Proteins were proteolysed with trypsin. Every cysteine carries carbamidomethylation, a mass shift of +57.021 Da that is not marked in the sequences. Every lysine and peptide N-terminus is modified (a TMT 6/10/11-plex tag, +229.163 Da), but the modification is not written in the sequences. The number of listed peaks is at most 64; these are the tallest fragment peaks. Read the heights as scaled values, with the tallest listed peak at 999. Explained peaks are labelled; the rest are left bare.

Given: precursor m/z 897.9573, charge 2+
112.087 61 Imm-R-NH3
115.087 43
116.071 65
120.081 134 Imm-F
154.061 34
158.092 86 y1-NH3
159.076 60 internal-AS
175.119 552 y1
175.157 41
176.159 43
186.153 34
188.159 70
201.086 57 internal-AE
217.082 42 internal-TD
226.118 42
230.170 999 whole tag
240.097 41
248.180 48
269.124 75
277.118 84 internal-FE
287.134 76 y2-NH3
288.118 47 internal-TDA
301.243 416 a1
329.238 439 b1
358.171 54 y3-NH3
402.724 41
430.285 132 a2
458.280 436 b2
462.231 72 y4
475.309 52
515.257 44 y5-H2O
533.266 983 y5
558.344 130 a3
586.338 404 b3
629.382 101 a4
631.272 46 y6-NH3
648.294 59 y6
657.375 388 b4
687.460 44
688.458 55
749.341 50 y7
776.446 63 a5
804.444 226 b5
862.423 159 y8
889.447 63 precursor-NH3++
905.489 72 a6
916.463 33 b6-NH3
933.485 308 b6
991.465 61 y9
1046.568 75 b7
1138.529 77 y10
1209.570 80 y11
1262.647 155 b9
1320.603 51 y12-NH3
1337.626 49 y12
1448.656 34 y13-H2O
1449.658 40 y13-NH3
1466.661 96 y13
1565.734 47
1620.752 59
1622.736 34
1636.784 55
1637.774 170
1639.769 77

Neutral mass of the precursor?
Taking the proton mass 1.00728 off the m/z and then multiplying by 2 gives 1793.900 Da.

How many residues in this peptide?
Number of residues: 14.

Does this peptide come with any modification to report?
No, nothing to report.

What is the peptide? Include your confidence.
VEQAFELTDASAER (0.99)

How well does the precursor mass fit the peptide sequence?
theoretical_mz=897.9572; error=+0.1 ppm.

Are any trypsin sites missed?
None present.

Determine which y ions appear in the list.
y1, y4, y5, y6, y7, y8, y9, y10, y11, y12 and y13.

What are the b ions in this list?
b1, b2, b3, b4, b5, b6, b7 and b9.